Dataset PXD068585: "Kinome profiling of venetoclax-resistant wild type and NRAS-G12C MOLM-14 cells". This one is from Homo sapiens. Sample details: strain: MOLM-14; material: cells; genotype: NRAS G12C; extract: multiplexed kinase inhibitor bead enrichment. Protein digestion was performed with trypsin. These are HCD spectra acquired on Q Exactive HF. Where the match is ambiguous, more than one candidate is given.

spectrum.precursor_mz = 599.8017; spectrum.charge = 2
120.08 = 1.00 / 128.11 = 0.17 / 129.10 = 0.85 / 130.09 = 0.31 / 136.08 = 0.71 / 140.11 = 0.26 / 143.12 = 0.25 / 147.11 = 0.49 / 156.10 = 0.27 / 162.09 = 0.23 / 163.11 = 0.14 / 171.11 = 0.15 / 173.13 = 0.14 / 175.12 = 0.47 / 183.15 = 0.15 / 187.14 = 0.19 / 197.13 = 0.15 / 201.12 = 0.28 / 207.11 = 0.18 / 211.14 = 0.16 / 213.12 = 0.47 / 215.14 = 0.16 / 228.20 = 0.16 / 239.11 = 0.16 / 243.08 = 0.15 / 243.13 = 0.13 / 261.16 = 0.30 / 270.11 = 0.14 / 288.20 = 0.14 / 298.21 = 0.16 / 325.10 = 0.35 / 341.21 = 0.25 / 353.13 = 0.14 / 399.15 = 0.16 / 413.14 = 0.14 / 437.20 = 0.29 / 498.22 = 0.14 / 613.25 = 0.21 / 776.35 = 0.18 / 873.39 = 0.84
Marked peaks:
y1 +K 147.11
y2 +N 261.16
y7 776.35
y8 +P 873.39
y8^2 437.20
b1 +(+42.01)-L 156.10
b2 +G 213.12
y1-18 129.10
y1-17 130.09
a1 128.11
a3 298.21
PGD internal 270.11
PGDE internal 399.15
PGDEV internal 498.22
PGDEVD internal 613.25
Peptide call: (+42.01)-LGLPGDEVDNK
Match confidence: fairly high, 85%
Could also be: anything else (very low, 15%)
Elemental formula: C51H83N13O20 | Error: +0.9 ppm | Bonds covered: 6 of 10 | Species: Homo sapiens